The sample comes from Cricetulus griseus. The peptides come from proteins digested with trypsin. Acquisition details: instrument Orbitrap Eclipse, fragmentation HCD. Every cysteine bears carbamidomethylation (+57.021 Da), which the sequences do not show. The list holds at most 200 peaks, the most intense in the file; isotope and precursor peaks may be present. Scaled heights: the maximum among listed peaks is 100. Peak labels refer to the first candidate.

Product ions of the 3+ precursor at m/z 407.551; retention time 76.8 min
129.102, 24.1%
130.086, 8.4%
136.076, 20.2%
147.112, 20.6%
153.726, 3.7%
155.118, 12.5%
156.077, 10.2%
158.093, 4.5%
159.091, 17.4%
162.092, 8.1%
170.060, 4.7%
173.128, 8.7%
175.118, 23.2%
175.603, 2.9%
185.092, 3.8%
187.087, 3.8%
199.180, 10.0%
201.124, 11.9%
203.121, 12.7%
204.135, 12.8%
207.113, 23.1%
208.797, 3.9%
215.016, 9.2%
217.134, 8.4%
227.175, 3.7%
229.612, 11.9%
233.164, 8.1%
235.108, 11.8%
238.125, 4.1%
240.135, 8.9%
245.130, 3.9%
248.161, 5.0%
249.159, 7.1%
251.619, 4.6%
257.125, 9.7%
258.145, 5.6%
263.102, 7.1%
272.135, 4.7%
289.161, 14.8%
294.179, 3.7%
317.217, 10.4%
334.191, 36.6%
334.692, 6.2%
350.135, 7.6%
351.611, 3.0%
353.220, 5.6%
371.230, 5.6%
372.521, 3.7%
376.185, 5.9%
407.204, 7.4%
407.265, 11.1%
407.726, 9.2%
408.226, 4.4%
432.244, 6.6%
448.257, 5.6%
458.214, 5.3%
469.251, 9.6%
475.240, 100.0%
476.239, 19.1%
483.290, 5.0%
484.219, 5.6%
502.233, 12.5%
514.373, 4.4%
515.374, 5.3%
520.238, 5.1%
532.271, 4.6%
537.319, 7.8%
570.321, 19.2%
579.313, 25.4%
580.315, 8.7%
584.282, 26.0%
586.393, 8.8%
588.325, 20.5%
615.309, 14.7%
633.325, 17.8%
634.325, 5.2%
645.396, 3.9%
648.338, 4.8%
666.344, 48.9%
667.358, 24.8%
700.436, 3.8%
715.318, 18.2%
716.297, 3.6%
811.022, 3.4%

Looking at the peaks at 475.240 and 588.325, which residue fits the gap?
The gap is 113.085, which matches leucine or isoleucine (L/I), residue mass 113.084.

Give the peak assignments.
175.118 is y1 | 289.161 is y2 | 475.240 is y3 | 238.125 is y3^2 | 588.325 is y4 | 258.145 is b2 | 520.238 is b4 | 633.325 is b5 | 158.093 is y1-17 | 272.135 is y2-17 | 458.214 is y3-17 | 229.612 is y3-17^2 | 240.135 is b2-18 | 502.233 is b4-18 | 251.619 is b4-18^2 | 615.309 is b5-18 | 376.185 is int FDL | 159.091 is immonium W | 476.239 is y3 M+1 | 634.325 is b5 M+1

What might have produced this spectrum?
EKFDLIWNR
Assignment confidence: confident
Not ruled out: -